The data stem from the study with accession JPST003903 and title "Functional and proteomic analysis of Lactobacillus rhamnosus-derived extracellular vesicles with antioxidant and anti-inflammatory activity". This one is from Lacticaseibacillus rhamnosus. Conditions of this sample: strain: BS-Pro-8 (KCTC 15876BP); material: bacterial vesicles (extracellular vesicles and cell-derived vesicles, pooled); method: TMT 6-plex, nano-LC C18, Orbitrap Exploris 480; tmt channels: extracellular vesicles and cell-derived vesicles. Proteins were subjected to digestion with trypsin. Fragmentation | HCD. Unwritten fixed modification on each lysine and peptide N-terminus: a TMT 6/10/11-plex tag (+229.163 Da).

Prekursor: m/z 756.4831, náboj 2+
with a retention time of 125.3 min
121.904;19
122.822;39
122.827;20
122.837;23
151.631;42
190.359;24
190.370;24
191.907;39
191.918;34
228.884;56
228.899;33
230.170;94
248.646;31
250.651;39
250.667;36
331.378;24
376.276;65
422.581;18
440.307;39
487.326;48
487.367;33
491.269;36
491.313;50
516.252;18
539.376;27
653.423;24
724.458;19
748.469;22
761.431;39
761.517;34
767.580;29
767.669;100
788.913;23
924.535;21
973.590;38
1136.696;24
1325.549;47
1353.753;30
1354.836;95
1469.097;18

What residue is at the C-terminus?
K (lysine).

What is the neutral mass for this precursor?
1510.952 Da. Working: subtract the proton mass 1.00728 from the m/z, then multiply by 2.

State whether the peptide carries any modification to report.
No.

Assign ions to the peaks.
tag ion 230.170
y1 376.276
b2 440.307
b3 539.376
b4 653.423
b5 724.458
b7 924.535
y7 973.590
b9 1136.696

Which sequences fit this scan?
PLVNAAELVK
How sure: firm